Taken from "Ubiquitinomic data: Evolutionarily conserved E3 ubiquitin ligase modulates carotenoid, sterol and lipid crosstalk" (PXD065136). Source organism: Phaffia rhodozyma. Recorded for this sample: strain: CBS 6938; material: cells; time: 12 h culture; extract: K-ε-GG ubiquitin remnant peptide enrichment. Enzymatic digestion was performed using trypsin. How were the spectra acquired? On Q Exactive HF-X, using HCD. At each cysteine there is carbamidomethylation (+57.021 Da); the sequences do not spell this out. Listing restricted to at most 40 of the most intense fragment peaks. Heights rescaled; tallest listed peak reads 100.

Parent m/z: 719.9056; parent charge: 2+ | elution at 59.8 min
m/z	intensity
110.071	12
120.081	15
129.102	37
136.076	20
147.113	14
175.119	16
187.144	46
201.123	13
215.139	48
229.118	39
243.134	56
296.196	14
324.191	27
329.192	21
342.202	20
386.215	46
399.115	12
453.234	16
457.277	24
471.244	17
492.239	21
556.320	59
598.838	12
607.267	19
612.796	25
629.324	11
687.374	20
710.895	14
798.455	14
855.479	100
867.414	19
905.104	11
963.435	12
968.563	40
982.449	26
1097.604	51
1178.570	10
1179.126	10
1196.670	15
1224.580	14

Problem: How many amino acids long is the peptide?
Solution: Length: 13 residues.

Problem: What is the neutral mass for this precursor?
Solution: 1437.797 Da, calculated as (m/z − 1.00728) × 2.

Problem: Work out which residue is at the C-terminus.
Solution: Arginine, i.e. R.

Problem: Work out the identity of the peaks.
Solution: y1 +R at 175.119, y3 +PG at 329.192, y4 +G at 386.215, y6 +GL at 556.320, y7 +K(gg) at 798.455, y8 +G at 855.479, y9 +L at 968.563, y10 +E at 1097.604, y11 +V at 1196.670, y11++ at 598.838, b2 +EL at 243.134, b3 +V at 342.202, b4 +E at 471.244, b3-H2O at 324.191, b4-H2O at 453.234, a2 at 215.139, prec-H2O++ at 710.895, internal VE-CO at 201.123, internal VE at 229.118

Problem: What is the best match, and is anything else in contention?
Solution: ELVELGK(gg)GLGPGR
Confidence in the match: 99%

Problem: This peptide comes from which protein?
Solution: Vigilin (A0A0F7SKU2), residues 523 to 535.

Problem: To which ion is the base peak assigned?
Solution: m/z 855.479 is due to y8, that is, the last 8 residues (GKGLGPGR), charge 1+.

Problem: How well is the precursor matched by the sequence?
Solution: Calculated m/z 719.9043 implies an error of +1.9 ppm.